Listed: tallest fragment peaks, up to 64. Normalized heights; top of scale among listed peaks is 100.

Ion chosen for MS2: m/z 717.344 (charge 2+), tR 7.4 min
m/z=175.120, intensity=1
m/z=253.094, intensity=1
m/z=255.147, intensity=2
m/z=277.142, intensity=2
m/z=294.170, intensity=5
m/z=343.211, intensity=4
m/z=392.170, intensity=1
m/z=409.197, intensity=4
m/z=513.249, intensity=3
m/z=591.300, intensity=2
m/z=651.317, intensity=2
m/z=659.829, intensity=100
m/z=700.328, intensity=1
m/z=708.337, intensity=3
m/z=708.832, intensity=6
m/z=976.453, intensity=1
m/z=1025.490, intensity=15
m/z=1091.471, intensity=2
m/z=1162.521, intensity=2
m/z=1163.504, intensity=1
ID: DHRPPC[Carbamidomethyl]AQEAPR
Chance of being right: 99%
Theoretical neutral mass: 1432.6630 Da
Matched intensity: 96%
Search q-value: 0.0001
Protein match: Sequestosome-1 (SQSTM1, Q13501)
Location: 108-119
Taxon: Homo sapiens
Residues whose order the peaks leave open: P4-E9
Interpreted peaks: y1 175.120, y3 343.211, y9 1025.490, y9++ 513.249, y10++ 591.300, y11++ 659.829, b2 253.094, b3 409.197, b9 1091.471, b10 1162.521, y2-NH3 255.147, y11-NH3++ 651.317, b3-NH3 392.170, precursor-H2O++ 708.337, precursor-NH3++ 708.832, internal-HR 294.170

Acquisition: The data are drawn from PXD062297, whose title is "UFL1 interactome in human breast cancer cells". Sample organism: Homo sapiens. Experimental condition: strain: MDA-MB-231; material: cells; genotype: stable expression of Flag-UFL1; treatment: MG132; anti-Flag pull-down of Flag-UFL1; time: 6 h MG132; extract: anti-Flag immunoprecipitate, in-gel tryptic digest. Cleaved with trypsin. Precursors were fragmented using HCD; instrument: Q Exactive.